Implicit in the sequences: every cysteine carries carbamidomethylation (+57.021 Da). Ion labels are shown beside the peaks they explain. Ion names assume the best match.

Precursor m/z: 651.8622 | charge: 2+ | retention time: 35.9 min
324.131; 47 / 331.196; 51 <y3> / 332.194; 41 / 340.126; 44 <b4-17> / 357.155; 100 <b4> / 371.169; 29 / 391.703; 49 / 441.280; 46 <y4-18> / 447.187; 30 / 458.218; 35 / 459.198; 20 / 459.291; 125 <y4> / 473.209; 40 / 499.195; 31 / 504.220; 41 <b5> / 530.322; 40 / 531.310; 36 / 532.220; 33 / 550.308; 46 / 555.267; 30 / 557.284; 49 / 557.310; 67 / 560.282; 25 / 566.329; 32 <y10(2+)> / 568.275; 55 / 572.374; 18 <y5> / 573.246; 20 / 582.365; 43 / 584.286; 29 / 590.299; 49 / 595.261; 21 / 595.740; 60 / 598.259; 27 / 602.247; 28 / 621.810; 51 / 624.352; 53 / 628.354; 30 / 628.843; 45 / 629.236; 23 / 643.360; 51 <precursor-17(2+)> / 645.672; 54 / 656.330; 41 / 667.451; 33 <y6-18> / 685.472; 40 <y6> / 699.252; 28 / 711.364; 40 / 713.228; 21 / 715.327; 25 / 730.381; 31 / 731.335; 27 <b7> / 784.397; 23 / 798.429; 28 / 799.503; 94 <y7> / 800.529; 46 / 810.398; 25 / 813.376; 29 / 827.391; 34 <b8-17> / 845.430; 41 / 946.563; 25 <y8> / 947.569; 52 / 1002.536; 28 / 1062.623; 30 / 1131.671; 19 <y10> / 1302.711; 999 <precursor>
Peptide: GNANFNIIKPSK - firm
Calculated monoisotopic mass: 1301.7092 Da | Mass error: +0.5 ppm | Matched intensity: 51% | Bond coverage: 7 of 11 | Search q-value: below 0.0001 | From protein: AsmA protein (SAMN05444388_104405, A0A1M5N355) | Position in protein: 128-139 | Protein's organism: Flavobacterium johnsoniae | Precursor neutral mass: 1301.710 Da

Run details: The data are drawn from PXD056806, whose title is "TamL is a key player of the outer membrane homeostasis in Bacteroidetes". The analysed material came from Flavobacterium johnsoniae. Sample conditions: medium: CYE medium. The proteins were cleaved with trypsin. The instrument was timsTOF Pro.